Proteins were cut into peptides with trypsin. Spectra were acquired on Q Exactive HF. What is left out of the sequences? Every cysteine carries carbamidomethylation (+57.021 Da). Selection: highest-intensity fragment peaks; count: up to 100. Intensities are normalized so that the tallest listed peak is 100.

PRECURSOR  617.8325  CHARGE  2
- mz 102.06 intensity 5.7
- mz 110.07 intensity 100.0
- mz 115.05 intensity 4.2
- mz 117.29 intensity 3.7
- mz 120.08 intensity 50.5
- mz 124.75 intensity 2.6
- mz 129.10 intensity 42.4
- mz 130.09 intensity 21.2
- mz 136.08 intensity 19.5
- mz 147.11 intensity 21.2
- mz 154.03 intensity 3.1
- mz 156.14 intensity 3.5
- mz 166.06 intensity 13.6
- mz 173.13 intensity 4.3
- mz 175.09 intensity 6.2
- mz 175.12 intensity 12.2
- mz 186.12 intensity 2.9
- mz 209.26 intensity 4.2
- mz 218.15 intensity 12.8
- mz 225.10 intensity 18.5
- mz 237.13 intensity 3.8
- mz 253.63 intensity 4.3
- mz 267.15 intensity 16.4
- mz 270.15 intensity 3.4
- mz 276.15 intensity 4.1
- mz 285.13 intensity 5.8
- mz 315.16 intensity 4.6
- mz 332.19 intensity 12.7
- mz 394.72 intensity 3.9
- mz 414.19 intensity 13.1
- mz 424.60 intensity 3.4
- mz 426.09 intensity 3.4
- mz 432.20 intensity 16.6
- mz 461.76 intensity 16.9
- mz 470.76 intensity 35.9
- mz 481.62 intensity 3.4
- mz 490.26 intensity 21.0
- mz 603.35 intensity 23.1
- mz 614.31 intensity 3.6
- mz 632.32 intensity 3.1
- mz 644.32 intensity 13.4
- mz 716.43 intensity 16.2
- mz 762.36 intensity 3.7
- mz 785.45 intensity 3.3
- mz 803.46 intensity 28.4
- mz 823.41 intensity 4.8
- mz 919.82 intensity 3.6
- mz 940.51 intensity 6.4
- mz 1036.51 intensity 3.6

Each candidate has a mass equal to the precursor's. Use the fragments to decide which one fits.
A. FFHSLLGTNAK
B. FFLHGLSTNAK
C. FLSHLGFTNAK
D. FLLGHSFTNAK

Answer: A, FFHSLLGTNAK.

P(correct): 99%
Ions assigned: 147.11 is y(1), 218.15 is y(2), 332.19 is y(3), 490.26 is y(5), 603.35 is y(6), 716.43 is y(7), 803.46 is y(8), 940.51 is y(9), 470.76 is y(9)++, 432.20 is b(3), 632.32 is b(5), 129.10 is y(1)-H2O, 130.09 is y(1)-NH3, 315.16 is y(3)-NH3, 785.45 is y(8)-H2O, 461.76 is y(9)-H2O++, 414.19 is b(3)-H2O, 614.31 is b(5)-H2O, 267.15 is a(2), 225.10 is internal-HS, 285.13 is internal-FH, 110.07 is immonium H, 120.08 is immonium F